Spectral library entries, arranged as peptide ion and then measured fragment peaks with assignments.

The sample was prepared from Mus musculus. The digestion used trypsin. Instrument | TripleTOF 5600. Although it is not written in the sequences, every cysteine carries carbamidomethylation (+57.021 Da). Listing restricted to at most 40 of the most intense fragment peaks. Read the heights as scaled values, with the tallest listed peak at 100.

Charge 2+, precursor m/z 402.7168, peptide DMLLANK
101.072/32.7 120.081/59.5 129.102/34.4 [y1-H2O]
171.078/26.1 185.170/26.3 219.081/100.0 [a2]
226.120/34.4 231.114/72.6 244.125/27.9 [y2-NH3]
246.156/39.2 247.075/45.8 [b2] 261.160/52.3 [y2]
309.154/13.1 332.198/26.8 [y3] 347.204/31.4
360.159/13.1 [b3] 387.170/26.3 412.268/13.1
418.243/39.2 445.280/45.8 [y4] 474.276/13.1
492.280/19.6 558.359/19.6 [y5]
Posterior probability: 0.95

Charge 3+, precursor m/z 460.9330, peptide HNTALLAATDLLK
110.070/30.7 [imm. H] 159.092/10.7 216.099/24.5 [NT internal]
217.085/12.1 221.122/10.7 223.156/8.1
229.120/18.2 [DL internal] 234.113/10.2 235.087/8.1 [b2-NH3]
252.107/43.3 [b2] 252.118/16.4 260.202/8.1 [y2]
270.110/16.2 288.117/22.7 291.120/25.0
308.126/8.6 317.142/8.1 330.170/20.2 [TDL internal]
335.156/10.7 341.141/14.2 353.157/20.3 [b3]
359.156/12.1 [AATD internal] 380.173/14.2 383.206/8.1
401.219/10.1 424.197/45.7 [b4] 426.239/14.2
444.241/10.1 451.272/12.1 472.240/10.7
488.316/12.2 [y4] 509.285/16.2 [a5] 514.298/8.6
537.280/100.0 [b5] 589.356/22.2 [y5] 650.370/22.4 [b6]
660.397/45.0 [y6] 713.426/10.1 [y7-H2O] 721.400/10.7 [b7]
731.425/49.0 [y7]
Posterior probability: 0.99